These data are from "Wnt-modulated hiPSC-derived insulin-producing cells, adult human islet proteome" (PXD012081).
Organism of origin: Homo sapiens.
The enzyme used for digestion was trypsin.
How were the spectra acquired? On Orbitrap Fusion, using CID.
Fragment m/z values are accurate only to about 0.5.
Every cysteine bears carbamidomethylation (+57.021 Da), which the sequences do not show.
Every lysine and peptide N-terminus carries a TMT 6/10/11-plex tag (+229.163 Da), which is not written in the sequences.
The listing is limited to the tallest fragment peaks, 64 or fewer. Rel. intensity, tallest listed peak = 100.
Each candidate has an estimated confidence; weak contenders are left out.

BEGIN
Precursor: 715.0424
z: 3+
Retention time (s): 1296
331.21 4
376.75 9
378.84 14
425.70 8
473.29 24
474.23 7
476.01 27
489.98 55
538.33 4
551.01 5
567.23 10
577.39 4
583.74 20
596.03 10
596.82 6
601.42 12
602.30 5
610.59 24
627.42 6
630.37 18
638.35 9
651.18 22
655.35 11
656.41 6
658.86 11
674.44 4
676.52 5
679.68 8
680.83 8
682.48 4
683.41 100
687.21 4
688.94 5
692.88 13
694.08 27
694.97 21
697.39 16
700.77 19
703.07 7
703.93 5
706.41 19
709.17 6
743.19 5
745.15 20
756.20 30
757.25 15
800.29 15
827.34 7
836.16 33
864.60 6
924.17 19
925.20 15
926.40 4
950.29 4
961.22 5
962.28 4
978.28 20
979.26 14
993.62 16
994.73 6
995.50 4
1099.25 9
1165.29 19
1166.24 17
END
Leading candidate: RTPAPPEPGSPAPGEGPSGR
How sure: very high, 99%
Molecular formula: C89[13C]4H148N27[15N]O30; Monoisotopic mass: 2142.1021 Da; Error: +1.5 ppm; Matched intensity: 40%; Bond coverage: 7 of 19; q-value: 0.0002; Source protein: TCF3 fusion partner (TFPT, P0C1Z6); Species: Homo sapiens; Residues the ladder does not order: R1-A4, P6-E7, G9-S10, P11-A12, P13-E15, G16-R20
Assignments:
376.75  b5++
489.98  b7++
538.33  b8++
567.23  b3-NH3 or b9++
610.59  b10++
655.35  b4
656.41  b4 13C
658.86  b11++ or y7
694.08  b12++
745.15  y16++
756.20  y8
757.25  y8 13C
836.16  b15++
924.17  y10
961.22  b7-NH3
962.28  b7-NH3 13C
978.28  b7
979.26  b7 13C
1165.29  y13
1166.24  y13 13C